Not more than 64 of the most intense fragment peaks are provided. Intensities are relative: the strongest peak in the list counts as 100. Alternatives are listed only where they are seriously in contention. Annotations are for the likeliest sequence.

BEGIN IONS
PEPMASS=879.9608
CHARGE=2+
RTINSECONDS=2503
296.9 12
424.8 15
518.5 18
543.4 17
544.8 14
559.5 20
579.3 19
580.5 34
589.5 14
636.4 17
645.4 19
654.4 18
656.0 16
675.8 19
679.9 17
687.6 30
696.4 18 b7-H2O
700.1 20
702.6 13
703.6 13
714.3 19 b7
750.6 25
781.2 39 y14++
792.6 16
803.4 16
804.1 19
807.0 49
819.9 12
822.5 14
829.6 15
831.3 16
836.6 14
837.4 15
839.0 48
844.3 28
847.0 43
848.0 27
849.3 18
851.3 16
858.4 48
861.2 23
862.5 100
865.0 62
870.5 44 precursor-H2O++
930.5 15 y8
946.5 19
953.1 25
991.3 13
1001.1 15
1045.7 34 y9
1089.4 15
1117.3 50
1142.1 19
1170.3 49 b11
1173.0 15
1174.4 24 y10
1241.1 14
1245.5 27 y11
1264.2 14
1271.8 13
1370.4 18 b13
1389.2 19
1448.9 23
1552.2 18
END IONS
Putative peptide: VVSEVAEDEVLAELEK
Est. probability: 0.99
Calculated monoisotopic mass: 1757.8935 Da; Share of listed intensity explained: 19%; Protein's organism: Anaerotignum neopropionicum; Measured neutral mass: 1757.907 Da; Stretches of unproven order: S3-V5, E9-L11, A12-E13, L14-K16

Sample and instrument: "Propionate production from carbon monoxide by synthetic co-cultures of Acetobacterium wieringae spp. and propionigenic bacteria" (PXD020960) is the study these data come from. Organisms in this study: Acetobacterium wieringae and Anaerotignum neopropionicum DSM 3847. Recorded for this sample: strain: Acetobacterium wieringae strain JM + Anaerotignum neopropionicum DSM 3847; material: cell pellet; treatment: carbon monoxide with 20 mM acetate; medium: basal medium with 1 mM formate, 0.1 g/L yeast extract, 20 mM acetate, CO/N2/CO2 (50:30:20) headspace; time: day 15; extract: SDS lysate, in-gel trypsin digest; fraction: gel slice 2. Proteins were subjected to digestion with trypsin. Note that the data were acquired on LTQ Orbitrap with CID fragmentation. Fragment masses are of low resolution, good to about 0.5 m/z.